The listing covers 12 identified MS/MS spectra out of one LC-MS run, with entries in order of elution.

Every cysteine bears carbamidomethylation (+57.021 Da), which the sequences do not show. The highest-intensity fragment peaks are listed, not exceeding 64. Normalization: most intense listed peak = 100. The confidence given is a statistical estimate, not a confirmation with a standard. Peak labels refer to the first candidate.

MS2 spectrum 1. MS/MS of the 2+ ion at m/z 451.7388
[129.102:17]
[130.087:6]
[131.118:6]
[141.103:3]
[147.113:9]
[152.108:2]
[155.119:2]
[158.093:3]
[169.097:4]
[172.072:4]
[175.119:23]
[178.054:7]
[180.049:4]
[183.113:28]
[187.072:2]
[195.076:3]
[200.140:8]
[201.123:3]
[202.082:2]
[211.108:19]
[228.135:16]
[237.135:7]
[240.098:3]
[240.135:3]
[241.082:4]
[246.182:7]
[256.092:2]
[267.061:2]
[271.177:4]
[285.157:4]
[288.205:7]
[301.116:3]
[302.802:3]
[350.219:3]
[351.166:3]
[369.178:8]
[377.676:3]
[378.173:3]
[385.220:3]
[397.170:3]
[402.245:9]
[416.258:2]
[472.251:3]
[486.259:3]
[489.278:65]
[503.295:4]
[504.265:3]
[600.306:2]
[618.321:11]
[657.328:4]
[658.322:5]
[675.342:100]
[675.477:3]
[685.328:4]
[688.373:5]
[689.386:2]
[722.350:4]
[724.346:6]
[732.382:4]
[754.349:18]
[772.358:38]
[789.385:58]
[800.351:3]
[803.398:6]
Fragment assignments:
158.093,y1-NH3
172.072,internal NG
175.119,y1
187.072,internal GE
200.140,a2
202.082,internal SN
211.108,b2-NH3
228.135,b2
271.177,y2-NH3
285.157,b3
288.205,y2
301.116,internal NGE
385.220,y3-NH3
397.170,b4-NH3
402.245,y3
472.251,y4-NH3
489.278,y4
600.306,y5-H2O
618.321,y5
657.328,y6-H2O
658.322,y6-NH3
675.342,y6
772.358,y7-NH3
789.385,y7
Candidate: LNGESNLR (near certain)
Calculated monoisotopic mass: 901.4617 Da
Explained intensity: 65%
Cleavages seen: 7 of 7
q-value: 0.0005
Protein: Apolipoprotein B-100 (APOB, P04114)
Protein positions: 1514-1521
Order not fixed by the main ion series: none

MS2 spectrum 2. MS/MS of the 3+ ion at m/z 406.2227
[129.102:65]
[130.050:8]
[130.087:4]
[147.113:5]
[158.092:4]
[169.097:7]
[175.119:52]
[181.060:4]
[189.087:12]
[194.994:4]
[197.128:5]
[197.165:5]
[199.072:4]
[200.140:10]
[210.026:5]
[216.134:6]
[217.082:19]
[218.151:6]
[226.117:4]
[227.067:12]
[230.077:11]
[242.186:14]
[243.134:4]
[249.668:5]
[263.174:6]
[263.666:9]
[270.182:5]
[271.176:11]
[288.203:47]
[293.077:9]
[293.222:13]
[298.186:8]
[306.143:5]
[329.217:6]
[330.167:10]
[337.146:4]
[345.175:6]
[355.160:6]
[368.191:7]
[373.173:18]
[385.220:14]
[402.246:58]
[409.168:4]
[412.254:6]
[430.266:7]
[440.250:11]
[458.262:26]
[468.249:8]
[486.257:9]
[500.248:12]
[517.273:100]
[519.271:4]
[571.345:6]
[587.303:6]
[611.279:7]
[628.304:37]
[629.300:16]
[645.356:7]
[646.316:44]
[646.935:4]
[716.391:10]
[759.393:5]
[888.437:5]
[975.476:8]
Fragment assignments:
158.092,y1-NH3
175.119,y1
189.087,internal SE-CO
199.072,internal SE-H2O
216.134,internal KS
217.082,internal SE
230.077,internal DN
242.186,b2
243.134,internal EL
271.176,y2-NH3
288.203,y2
329.217,b3
330.167,internal SEL
345.175,internal KSE
385.220,y3-NH3
402.246,y3
430.266,a4
440.250,b4-H2O
458.262,b4
500.248,y4-NH3
517.273,y4
571.345,b5
628.304,y5-H2O
646.316,y5
759.393,y6
888.437,y7
975.476,y8
Candidate: LKSELEDNIR (near certain)
Calculated monoisotopic mass: 1215.6459 Da
Explained intensity: 62%
Cleavages seen: 8 of 9
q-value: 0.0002
Protein: Apolipoprotein L1 (APOL1, O14791)
Protein positions: 147-156
Order not fixed by the main ion series: L1-K2

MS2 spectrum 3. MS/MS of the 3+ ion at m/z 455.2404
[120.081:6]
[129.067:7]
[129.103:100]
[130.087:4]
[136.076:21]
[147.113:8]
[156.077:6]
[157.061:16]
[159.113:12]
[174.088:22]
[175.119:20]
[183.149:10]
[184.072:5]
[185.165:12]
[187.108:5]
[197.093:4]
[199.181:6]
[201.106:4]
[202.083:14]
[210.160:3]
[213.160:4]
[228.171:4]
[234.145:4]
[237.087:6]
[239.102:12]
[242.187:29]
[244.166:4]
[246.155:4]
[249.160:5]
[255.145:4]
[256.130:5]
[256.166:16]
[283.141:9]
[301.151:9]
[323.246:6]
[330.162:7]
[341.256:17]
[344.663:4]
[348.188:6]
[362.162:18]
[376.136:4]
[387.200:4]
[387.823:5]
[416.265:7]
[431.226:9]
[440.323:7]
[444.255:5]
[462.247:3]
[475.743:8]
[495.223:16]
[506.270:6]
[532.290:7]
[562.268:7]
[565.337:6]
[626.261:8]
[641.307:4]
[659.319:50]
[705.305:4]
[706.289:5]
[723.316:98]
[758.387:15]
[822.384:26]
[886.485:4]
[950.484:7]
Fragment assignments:
129.103,y1-H2O
130.087,y1-NH3
147.113,y1
174.088,a2
184.072,b2-H2O
202.083,b2
234.145,y2
283.141,b3-H2O
301.151,b3
330.162,y6-CH4SO^2
341.256,internal VIK
348.188,y3
362.162,y6^2
376.136,internal PMM(ox)
431.226,y4-CH4SO
440.323,internal VIKV
475.743,y8^2
495.223,y4
532.290,y9^2
562.268,y5-CH4SO
626.261,y5
659.319,y6-CH4SO
705.305,y6-H2O
706.289,y6-NH3
723.316,y6
758.387,y7-CH4SO
822.384,y7
886.485,y8-CH4SO
950.484,y8
Candidate: NSVIKVPMM(ox)NSK (near certain)
Calculated monoisotopic mass: 1362.6999 Da
Explained intensity: 64%
Cleavages seen: 10 of 11
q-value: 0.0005
Protein: Plasma protease C1 inhibitor (SERPING1, P05155)
Protein positions: 317-328
Order not fixed by the main ion series: N1-S2

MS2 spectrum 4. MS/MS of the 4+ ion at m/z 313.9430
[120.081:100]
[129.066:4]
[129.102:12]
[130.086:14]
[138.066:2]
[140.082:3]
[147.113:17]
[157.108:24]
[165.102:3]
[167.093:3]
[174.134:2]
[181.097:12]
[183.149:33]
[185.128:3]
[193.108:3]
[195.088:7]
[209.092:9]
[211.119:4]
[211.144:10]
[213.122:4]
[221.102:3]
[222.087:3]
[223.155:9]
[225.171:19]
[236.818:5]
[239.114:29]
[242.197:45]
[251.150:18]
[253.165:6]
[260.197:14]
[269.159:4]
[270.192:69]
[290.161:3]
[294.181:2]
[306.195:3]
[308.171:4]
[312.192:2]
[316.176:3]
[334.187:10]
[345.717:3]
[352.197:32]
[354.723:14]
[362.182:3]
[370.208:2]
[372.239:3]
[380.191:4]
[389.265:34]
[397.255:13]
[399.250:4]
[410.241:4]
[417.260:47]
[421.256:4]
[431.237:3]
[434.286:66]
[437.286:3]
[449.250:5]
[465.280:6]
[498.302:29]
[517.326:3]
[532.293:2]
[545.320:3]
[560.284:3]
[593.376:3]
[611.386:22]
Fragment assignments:
120.081,imm. F
129.102,y1-H2O
130.086,y1-NH3
147.113,y1
183.149,internal PL-CO
211.119,internal TH-CO
211.144,internal PL
221.102,internal TH-H2O
223.155,internal HL-CO
236.818,y6^3
239.114,internal TH
242.197,a2
251.150,internal HL
253.165,b2-NH3
260.197,y2
270.192,b2
294.181,internal PLT-H2O
306.195,y5^2
312.192,internal PLT
334.187,internal LTH-H2O
345.717,y6-H2O^2
352.197,internal LTH
354.723,y6^2
389.265,a3
397.255,y3
399.250,b3-H2O
410.241,y7-NH3^2
417.260,b3
449.250,internal PLTH
465.280,internal LTHL
498.302,y4
517.326,a4
545.320,b4
593.376,y5-H2O
611.386,y5
Candidate: RLFQPLTHLK (near certain)
Calculated monoisotopic mass: 1251.7452 Da
Explained intensity: 75%
Cleavages seen: 8 of 9
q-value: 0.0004
Protein: Carboxypeptidase N subunit 2 (CPN2, P22792)
Protein positions: 163-172
Order not fixed by the main ion series: R1-L2

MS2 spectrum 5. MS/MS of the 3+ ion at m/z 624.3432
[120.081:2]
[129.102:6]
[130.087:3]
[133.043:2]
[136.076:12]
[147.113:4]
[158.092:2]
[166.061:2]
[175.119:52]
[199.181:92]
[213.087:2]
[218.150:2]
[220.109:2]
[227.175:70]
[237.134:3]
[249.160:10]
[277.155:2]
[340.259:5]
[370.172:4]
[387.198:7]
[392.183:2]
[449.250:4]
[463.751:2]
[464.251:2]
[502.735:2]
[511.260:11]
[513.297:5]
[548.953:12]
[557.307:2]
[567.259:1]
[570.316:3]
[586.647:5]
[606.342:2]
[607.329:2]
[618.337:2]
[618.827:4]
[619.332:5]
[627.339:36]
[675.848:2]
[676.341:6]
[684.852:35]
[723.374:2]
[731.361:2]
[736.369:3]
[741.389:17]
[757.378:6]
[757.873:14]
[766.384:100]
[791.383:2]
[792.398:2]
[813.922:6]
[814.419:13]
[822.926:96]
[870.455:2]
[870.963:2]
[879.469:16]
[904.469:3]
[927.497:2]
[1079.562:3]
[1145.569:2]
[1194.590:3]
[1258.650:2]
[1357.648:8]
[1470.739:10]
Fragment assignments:
136.076,imm. Y
158.092,y1-NH3
175.119,y1
199.181,a2
213.087,internal PD
227.175,b2
249.160,internal IY-CO
277.155,internal IY
340.259,b3
370.172,y3-NH3
387.198,y3
392.183,internal IYD
449.250,y8^2
511.260,y13^3
513.297,y9^2
548.953,y14^3
557.307,y5
570.316,y10^2
586.647,y15^3
618.337,precursor-H2O^3
618.827,y11-NH3^2
619.332,y11-NH3^2+i
627.339,y11^2
675.848,y12-H2O^2
676.341,y12-NH3^2
684.852,y12^2
723.374,y7-H2O
741.389,y7
757.378,y13-H2O^2
757.873,y13-NH3^2
766.384,y13^2
813.922,y14-H2O^2
814.419,y14-NH3^2
822.926,y14^2
870.455,y15-H2O^2
870.963,y15-NH3^2
879.469,y15^2
Candidate: LLIYDNNKRPSGIPDR (near certain)
Calculated monoisotopic mass: 1870.0061 Da
Explained intensity: 90%
Cleavages seen: 12 of 15
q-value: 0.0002
Protein: Immunoglobulin lambda variable 1-51 (IGLV1-51, P01701)
Protein positions: 66-81
Order not fixed by the main ion series: P10-S11, G12-I13, P14-D15

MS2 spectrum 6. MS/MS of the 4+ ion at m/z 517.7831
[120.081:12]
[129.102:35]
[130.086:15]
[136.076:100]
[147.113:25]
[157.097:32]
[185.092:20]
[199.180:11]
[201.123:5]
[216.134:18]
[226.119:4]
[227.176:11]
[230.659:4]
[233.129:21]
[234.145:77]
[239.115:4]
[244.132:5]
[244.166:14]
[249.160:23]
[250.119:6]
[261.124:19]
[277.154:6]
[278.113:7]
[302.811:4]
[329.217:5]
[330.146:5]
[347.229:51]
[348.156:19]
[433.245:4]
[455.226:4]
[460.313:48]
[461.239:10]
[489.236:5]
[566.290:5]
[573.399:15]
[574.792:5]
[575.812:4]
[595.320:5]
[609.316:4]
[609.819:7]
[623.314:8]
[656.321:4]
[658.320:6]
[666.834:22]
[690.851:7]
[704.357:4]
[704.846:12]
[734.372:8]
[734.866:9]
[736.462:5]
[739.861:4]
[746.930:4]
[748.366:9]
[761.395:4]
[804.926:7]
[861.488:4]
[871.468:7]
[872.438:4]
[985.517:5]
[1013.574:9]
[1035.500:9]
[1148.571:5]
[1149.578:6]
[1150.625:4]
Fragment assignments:
129.102,y1-H2O
130.086,y1-NH3
136.076,imm. Y
147.113,y1
157.097,a2
185.092,b2
199.180,internal LI-CO
201.123,internal LS
216.134,y2-H2O
227.176,internal LI
230.659,y4^2
233.129,internal PY-CO
234.145,y2
239.115,internal TH
249.160,internal YI-CO
250.119,internal YN-CO
261.124,internal PY
277.154,internal YI
278.113,internal YN
329.217,y3-H2O
330.146,b3-H2O
347.229,y3
348.156,b3
433.245,a4
460.313,y4
461.239,b4
489.236,internal PYID
573.399,y5
575.812,y9^2
609.819,b10^2
658.320,b11-NH3^2
666.834,b11^2
704.357,b6
736.462,y6
739.861,b12-NH3^2
746.930,y12^2
748.366,b12^2
1013.574,y8
1150.625,y9
Candidate: SPYIDKITHYNYLILSK (near certain)
Calculated monoisotopic mass: 2067.1041 Da
Explained intensity: 81%
Cleavages seen: 14 of 16
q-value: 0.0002
Protein: Complement C5 (C5, P01031)
Protein positions: 490-506
Order not fixed by the main ion series: S1-P2, I7-T8

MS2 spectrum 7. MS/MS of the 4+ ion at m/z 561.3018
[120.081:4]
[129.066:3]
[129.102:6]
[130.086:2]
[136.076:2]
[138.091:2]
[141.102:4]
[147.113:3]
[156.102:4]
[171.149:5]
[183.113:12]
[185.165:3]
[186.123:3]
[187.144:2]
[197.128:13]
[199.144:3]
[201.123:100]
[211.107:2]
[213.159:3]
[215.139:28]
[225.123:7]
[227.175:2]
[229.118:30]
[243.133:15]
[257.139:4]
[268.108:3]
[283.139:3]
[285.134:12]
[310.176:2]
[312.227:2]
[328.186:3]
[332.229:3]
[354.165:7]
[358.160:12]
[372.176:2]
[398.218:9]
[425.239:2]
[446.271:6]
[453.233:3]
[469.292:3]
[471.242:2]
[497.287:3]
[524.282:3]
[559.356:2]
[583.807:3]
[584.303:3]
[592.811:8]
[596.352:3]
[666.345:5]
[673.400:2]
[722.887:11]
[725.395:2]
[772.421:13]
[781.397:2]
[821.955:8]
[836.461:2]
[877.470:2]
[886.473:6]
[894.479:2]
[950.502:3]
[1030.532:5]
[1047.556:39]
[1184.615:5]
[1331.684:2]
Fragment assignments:
120.081,imm. F
129.102,y1-H2O
130.086,y1-NH3
136.076,imm. Y
147.113,y1
171.149,internal VV-CO
185.165,internal VL-CO
186.123,internal GK
199.144,internal VV
201.123,a2
211.107,b2-H2O
213.159,internal VL
215.139,internal LE-CO
225.123,internal LE-H2O
229.118,b2
243.133,internal LE
257.139,internal FH-CO
285.134,internal FH
310.176,internal EVV-H2O
312.227,internal VVL
328.186,internal EVV
332.229,y3
354.165,internal EIE-H2O
358.160,b3
372.176,internal EIE
398.218,internal LFH
446.271,y4
453.233,b4-H2O
471.242,b4
497.287,internal VLFH
524.282,y9^2
559.356,y5
584.303,y10-NH3^2
592.811,y10^2
666.345,y11^2
673.400,y6
722.887,y12^2
772.421,y13^2
821.955,y14^2
836.461,y7
877.470,y15-H2O^2
886.473,y15^2
950.502,y8
1030.532,y9-NH3
1047.556,y9
1184.615,y10
1331.684,y11
Candidate: DLEIEVVLFHPNYNINGKK (near certain)
Calculated monoisotopic mass: 2241.1794 Da
Explained intensity: 86%
Cleavages seen: 16 of 18
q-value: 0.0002
Protein: Complement factor B (CFB, P00751)
Protein positions: 547-565
Order not fixed by the main ion series: D1-L2, G17-K18

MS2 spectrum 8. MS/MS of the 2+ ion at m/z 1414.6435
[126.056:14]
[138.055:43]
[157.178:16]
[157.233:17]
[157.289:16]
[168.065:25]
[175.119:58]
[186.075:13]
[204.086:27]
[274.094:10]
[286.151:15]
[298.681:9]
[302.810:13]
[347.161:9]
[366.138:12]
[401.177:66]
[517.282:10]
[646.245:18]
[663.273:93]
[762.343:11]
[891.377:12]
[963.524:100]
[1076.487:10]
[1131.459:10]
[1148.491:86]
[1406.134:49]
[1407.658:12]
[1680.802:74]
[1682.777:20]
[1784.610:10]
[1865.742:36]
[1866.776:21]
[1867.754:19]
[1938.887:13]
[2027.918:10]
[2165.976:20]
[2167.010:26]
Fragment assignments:
175.119,y1
286.151,b2
347.161,y3
401.177,b3
517.282,y5
646.245,b5-NH3
663.273,b5
762.343,b6
891.377,b7
963.524,y9
1131.459,b10-NH3
1148.491,b10
1406.134,precursor-NH3^2
1680.802,y16
1865.742,b17
2165.976,y21
Candidate: REDFDVEAADSAGNCLDSLVFVAGDR (very likely)
Calculated monoisotopic mass: 2827.2719 Da
Explained intensity: 65%
Cleavages seen: 10 of 25
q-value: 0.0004
Protein: Complement C1s subcomponent (C1S, P09871)
Protein positions: 220-245
Order not fixed by the main ion series: R1-E2, F4-D5, A8-D10, S11-D17, S18-F21, V22-A23, G24-D25

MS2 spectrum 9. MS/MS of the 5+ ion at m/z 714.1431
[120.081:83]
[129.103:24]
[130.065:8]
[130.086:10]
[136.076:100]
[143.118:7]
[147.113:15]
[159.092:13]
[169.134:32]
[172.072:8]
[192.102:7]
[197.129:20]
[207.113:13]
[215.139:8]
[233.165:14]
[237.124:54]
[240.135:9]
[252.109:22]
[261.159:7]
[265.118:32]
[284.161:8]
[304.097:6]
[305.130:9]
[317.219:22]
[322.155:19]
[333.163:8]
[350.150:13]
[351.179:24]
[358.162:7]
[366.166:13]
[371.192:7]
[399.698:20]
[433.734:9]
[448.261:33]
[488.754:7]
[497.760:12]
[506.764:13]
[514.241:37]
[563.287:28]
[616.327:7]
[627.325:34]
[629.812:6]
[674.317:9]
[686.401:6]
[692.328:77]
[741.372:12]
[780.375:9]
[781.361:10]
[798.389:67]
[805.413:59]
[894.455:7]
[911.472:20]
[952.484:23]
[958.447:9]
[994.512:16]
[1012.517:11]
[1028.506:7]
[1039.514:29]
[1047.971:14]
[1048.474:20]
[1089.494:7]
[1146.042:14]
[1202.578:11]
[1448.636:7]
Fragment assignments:
120.081,imm. F
129.103,y1-H2O
130.086,y1-NH3
136.076,imm. Y
147.113,y1
169.134,internal PV-CO
172.072,internal NG
197.129,internal PV
215.139,internal IT
233.165,internal FL-CO
237.124,internal TY-CO
252.109,b2
261.159,internal FL
265.118,internal TY
284.161,internal PVS
304.097,internal DMG
317.219,y3
333.163,b3-H2O
351.179,b3
358.162,internal LED
366.166,internal TYT
371.192,b6^2
399.698,b7^2
448.261,y4
497.760,b9-H2O^2
506.764,b9^2
514.241,b4
563.287,y5
627.325,b5
629.812,b11-H2O^2
674.317,y6-H2O
692.328,y6
741.372,b6
780.375,b7-H2O
781.361,b7-NH3
798.389,b7
805.413,y7
894.455,b8-NH3
911.472,b8
952.484,y8
994.512,b9-H2O
1012.517,b9
1039.514,y9
1047.971,y18^2
1048.474,y18^2+i
1146.042,y20^2
1202.578,y10
1448.636,y12
Candidate: HNVYINGITYTPVSSTNEKDMYSFLEDMGLK (near certain)
Calculated monoisotopic mass: 3565.6745 Da
Explained intensity: 88%
Cleavages seen: 20 of 30
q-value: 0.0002
Protein: Alpha-2-macroglobulin (A2M, P01023)
Protein positions: 646-676
Order not fixed by the main ion series: H1-N2, Y10-T11, P12-V13, S14-K19, D20-M21, G29-L30

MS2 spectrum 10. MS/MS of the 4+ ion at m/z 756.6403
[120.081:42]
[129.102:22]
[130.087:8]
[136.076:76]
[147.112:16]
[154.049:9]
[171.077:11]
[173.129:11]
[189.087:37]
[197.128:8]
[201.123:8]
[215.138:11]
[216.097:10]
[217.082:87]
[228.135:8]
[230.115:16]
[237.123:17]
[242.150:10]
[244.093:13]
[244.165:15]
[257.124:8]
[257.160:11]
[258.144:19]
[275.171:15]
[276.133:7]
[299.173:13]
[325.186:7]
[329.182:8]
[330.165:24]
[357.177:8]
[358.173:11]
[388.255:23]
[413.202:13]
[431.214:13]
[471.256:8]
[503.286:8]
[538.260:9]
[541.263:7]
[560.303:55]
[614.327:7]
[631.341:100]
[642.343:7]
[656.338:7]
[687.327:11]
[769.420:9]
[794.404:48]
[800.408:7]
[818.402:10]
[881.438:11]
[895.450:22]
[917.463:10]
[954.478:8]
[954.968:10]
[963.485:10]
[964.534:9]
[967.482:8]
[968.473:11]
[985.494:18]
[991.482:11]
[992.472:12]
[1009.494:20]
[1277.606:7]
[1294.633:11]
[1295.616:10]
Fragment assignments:
120.081,imm. F
129.102,y1-H2O
130.087,y1-NH3
136.076,imm. Y
147.112,y1
189.087,a2
197.128,internal LT-H2O
215.138,internal LT
216.097,internal NT
217.082,b2
228.135,internal LN
230.115,internal TQ
242.150,internal QL
244.093,internal QD
257.124,internal QQ
257.160,y2-H2O
258.144,y2-NH3
275.171,y2
276.133,internal FQ
299.173,internal LNA
330.165,b3
357.177,internal DLQ
358.173,internal TQQ
388.255,y3
413.202,b4-H2O
431.214,b4
471.256,internal LTQQ
503.286,y4
541.263,b5-H2O
560.303,y5
631.341,y6
687.327,b6
794.404,y7
800.408,b7
881.438,y16-NH3^2
895.450,y8
954.478,y17-H2O^2
954.968,y17-NH3^2
963.485,y17^2
967.482,b9-H2O
968.473,b9-NH3
985.494,b9
991.482,y9-H2O
992.472,y9-NH3
1009.494,y9
1277.606,y12-NH3
1294.633,y12
Candidate: SELTQQLNALFQDKLGEVNTYAGDLQK (near certain)
Calculated monoisotopic mass: 3022.5247 Da
Explained intensity: 85%
Cleavages seen: 17 of 26
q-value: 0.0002
Protein: Apolipoprotein A-IV (APOA4, P06727)
Protein positions: 52-78
Order not fixed by the main ion series: S1-E2, N8-A9, F11-L15, G16-V18

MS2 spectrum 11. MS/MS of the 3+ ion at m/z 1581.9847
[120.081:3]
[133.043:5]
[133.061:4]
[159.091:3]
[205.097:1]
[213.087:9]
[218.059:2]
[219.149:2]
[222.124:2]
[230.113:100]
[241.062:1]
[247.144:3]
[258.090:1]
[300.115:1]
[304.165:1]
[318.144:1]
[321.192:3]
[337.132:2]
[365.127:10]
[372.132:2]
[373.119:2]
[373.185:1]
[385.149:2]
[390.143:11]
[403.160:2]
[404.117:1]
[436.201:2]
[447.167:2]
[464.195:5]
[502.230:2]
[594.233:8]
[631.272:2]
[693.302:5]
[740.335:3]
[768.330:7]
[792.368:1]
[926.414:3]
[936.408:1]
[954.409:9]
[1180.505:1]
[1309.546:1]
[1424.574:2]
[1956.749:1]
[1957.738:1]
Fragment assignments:
120.081,imm. F
133.043,imm. C(cam)
133.061,y1
159.091,imm. W
205.097,internal FG
213.087,y2-NH3
218.059,internal GC
219.149,internal VF-CO
230.113,y2
247.144,internal VF
258.090,internal CP
304.165,internal VFG
365.127,internal FGC
372.132,y3-H2O
373.119,y3-NH3
385.149,b3-H2O
390.143,y3
403.160,b3
447.167,y4
464.195,internal VFGC
502.230,b4
594.233,y5
631.272,b5
693.302,y6
740.335,a6
768.330,b6
792.368,y7
926.414,a7
954.409,b7
1180.505,b9
1309.546,b10
1424.574,b11
1956.749,b15
1957.738,b15+i
Candidate: DTWVEHWPEEDECQDEENQKQCQDLGAFTESMVVFGCPN (very likely)
Calculated monoisotopic mass: 4742.9207 Da
Explained intensity: 93%
Cleavages seen: 16 of 38
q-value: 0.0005
Protein: Complement C3 (C3, P01024)
Protein positions: 1625-1663
Order not fixed by the main ion series: D1-W3, P8-E9, E12-D15, E16-M32

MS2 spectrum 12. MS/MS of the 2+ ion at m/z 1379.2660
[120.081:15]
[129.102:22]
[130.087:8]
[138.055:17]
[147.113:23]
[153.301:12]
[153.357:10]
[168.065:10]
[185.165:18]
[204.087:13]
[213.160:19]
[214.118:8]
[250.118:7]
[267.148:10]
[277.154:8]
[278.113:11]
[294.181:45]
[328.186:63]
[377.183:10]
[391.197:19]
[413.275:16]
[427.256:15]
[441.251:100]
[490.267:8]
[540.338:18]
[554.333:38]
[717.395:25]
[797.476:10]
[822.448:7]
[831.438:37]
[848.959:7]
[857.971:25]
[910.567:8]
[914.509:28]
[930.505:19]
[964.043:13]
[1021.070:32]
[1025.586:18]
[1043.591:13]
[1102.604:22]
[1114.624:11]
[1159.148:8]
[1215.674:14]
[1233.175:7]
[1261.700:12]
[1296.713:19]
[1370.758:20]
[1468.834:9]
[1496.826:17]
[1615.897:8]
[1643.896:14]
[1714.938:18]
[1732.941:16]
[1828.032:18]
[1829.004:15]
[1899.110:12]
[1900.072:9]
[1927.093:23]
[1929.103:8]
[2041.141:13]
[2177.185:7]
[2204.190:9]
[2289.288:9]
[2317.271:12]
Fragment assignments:
120.081,imm. F
129.102,y1-H2O
130.087,y1-NH3
147.113,y1
185.165,a2
213.160,b2
214.118,internal VN
250.118,internal NY-CO
277.154,y2-NH3
278.113,internal NY
294.181,y2
328.186,b3
377.183,internal VNY
391.197,internal NYI
427.256,internal VDLV
441.251,y3
490.267,internal LVNY
540.338,b5
554.333,y4
717.395,y5
797.476,b7
822.448,b14^2
831.438,y6
848.959,b15-H2O^2
857.971,b15^2
910.567,b8
914.509,b16^2
930.505,y7
964.043,b17^2
1021.070,b18^2
1025.586,b9
1043.591,y8
1102.604,b19^2
1114.624,y9
1159.148,b20^2
1215.674,y20^2
1261.700,y10
1296.713,b11
1370.758,precursor-NH3^2
1468.834,a13
1496.826,b13
1615.897,a14
1643.896,b14
1714.938,b15
1732.941,y14
1828.032,b16
1927.093,b17
2041.141,b18
2204.190,b19
2289.288,a20
2317.271,b20
Candidate: IVDLVKELDRDTVFALVNYIFFK (near certain)
Calculated monoisotopic mass: 2756.5153 Da
Explained intensity: 87%
Cleavages seen: 17 of 22
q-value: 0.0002
Protein: Alpha-1-antitrypsin (SERPINA1, P01009)
Protein positions: 193-215
Order not fixed by the main ion series: I1-V2, L4-V5, K6-E7, R10-D11, T12-V13

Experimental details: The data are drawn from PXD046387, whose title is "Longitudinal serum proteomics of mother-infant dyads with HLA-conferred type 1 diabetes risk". Sample species: Homo sapiens. Sample details: material: serum; clinical group: HLA-conferred type 1 diabetes risk; time: time of delivery. Proteins were subjected to digestion with trypsin. Fragmentation was carried out by HCD, with Q Exactive HF as the instrument.